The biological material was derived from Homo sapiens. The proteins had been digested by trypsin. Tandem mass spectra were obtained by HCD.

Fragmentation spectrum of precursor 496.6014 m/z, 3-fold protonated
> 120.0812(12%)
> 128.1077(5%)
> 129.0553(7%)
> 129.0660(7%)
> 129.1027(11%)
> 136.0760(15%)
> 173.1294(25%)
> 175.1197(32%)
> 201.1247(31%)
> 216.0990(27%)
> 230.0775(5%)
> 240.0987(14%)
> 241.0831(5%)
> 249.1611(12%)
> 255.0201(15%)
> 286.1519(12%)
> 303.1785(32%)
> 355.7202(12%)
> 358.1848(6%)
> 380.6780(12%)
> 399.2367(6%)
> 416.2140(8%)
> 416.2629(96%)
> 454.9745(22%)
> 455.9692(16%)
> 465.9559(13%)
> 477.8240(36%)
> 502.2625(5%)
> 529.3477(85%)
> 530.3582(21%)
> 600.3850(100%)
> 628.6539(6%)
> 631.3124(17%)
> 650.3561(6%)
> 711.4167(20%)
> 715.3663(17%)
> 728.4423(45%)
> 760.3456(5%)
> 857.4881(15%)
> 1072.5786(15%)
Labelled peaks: 175.1197 y1, 303.1785 y2, 416.2629 y3, 529.3477 y4, 600.3850 y5, 728.4423 y6, 857.4881 y7, 1072.5786 y9, 201.1247 b2, 416.2140 b4, 631.3124 b6, 760.3456 b7, 286.1519 y2-NH3, 399.2367 y3-NH3, 711.4167 y6-NH3, 173.1294 a2, 216.0990 SQ internal
Best hit: VTSQSQEQAILQR [99%]
Precursor error: +5.6 ppm; Source protein: Coiled-coil alpha-helical rod protein 1 (CCHCR1, Q8TD31); Position in protein: 373-385; Observed mass: 1486.782 Da; Residues the ladder does not order: V1-T2, S3-Q4, S5-Q6